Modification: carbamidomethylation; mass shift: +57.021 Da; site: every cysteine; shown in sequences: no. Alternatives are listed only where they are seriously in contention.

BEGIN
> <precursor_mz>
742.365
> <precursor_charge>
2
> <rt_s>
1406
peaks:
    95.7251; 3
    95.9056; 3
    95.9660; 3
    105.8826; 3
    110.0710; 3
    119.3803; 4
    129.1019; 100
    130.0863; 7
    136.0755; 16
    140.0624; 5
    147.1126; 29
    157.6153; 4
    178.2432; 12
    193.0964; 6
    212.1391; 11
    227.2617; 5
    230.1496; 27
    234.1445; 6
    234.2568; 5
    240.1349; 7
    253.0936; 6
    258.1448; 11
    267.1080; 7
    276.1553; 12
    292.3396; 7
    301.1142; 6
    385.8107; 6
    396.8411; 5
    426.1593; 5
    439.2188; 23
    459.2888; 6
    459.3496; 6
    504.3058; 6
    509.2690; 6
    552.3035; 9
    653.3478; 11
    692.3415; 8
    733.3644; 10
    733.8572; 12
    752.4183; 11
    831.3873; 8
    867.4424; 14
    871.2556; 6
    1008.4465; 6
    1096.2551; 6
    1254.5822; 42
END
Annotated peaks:
y1: 147.1126
y2: 276.1553
y3: 439.2188
y4: 552.3035
y5: 653.3478
y6: 752.4183
y7: 867.4424
y11: 1254.5822
b2: 230.1496
b8: 831.3873
y1-H2O: 129.1019
y1-NH3: 130.0863
y2-H2O: 258.1448
b2-H2O: 212.1391
precursor-H2O 2+: 733.3644
precursor-NH3 2+: 733.8572
internal NGE: 301.1142
imm Y: 136.0755
Top hit: TKSNGEDVTIYEK
Estimated confidence: secure, 99%
Close rivals: none close
Modified residues: none
Molecular formula: C63H102N16O25
Calculated mass: 1482.7202 Da
Bond coverage: 8 of 12

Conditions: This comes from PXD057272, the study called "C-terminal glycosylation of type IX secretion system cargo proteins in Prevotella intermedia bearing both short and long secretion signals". Species: Prevotella intermedia ATCC 25611 = DSM 20706. The sample: strain: ATCC 25611; medium: brain-heart infusion and tryptic soy broth with hemin, vitamin K and cysteine; time: 24 h growth. Peptides were produced with trypsin as the protease. Spectra from Orbitrap Fusion Lumos.